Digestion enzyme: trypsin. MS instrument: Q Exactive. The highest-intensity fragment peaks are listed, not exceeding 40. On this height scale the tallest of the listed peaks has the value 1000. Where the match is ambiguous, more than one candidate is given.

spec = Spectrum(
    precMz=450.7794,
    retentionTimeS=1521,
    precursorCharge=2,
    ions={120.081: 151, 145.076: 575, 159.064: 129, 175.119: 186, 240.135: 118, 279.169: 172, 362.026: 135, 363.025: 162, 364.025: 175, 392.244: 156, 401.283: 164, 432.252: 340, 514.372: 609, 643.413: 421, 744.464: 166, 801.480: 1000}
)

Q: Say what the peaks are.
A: y1 +R = 175.119, y3 +II = 401.283, y4 +L = 514.372, y5 +E = 643.413, y6 +T = 744.464, y7 +G = 801.480, y7-H2O^2 = 392.244, b3-H2O = 240.135

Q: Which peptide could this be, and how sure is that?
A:
- VGTELIIR, almost certain, 99%

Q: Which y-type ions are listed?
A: y1, y3, y4, y5, y6 and y7.